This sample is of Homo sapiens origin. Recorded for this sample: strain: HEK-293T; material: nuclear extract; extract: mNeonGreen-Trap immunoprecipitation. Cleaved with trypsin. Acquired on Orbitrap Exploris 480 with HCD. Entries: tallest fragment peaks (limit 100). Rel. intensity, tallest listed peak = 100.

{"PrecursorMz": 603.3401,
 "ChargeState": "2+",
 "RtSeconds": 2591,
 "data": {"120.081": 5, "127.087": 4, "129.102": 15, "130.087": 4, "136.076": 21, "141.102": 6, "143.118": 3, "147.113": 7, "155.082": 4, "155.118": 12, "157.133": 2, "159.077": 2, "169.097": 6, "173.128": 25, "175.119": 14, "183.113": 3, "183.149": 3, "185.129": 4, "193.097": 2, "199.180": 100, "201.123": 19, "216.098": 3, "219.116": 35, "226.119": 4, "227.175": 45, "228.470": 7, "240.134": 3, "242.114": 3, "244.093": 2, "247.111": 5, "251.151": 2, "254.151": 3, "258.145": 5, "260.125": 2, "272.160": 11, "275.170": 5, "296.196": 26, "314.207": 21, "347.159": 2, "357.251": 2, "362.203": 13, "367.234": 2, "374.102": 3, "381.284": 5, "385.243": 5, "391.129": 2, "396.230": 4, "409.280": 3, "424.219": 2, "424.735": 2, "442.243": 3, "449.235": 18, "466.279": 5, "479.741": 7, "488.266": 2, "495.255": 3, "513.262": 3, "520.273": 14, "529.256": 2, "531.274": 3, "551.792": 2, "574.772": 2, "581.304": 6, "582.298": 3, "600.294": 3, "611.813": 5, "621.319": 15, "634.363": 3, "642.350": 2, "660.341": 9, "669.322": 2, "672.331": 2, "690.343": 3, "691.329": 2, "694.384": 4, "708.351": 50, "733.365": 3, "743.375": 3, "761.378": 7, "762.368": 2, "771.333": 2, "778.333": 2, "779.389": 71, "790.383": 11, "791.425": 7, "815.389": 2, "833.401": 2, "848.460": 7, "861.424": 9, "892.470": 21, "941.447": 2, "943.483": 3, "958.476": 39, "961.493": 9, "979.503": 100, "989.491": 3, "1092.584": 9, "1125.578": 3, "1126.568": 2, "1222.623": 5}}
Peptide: LLSLASTASSQK (very high)
PTMs: none; Formula: C51H92N14O19; Backbone bonds with an ion: 11 of 11; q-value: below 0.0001
Annotated peaks: y1-H2O = 129.10 | y1-NH3 = 130.09 | y1 = 147.11 | LA-CO internal = 157.13 | AS internal = 159.08 | LS-CO internal = 173.13 | LS-H2O internal = 183.11 | LA internal = 185.13 | a2 = 199.18 | LS internal = 201.12 | SQ internal = 216.10 | b2 = 227.18 | AST-H2O internal = 242.11 | SLA-H2O internal = 254.15 | y2-NH3 = 258.15 | AST internal = 260.13 | SLA internal = 272.16 | y2 = 275.17 | b3-H2O = 296.20 | b3 = 314.21 | y3 = 362.20 | LSLA internal = 385.24 | b4-H2O = 409.28 | y4 = 449.24 | y5 = 520.27 | y6 = 621.32 | y7-H2O = 690.34 | y7-NH3 = 691.33 | y7 = 708.35 | y8-H2O = 761.38 | y8-NH3 = 762.37 | y8 = 779.39 | y9 = 892.47 | y10-H2O = 961.49 | y10 = 979.50 | y11 = 1092.58
Probable co-eluting peptide: QDM[Oxidation]PPPGGYGPIDYKR (3+), giving y1 = 175.12 | b2 = 244.09 | b3 = 391.13 | y3 = 466.28 | y4 = 581.30 | y5 = 694.38 | y7 = 848.46 | y11 = 1222.62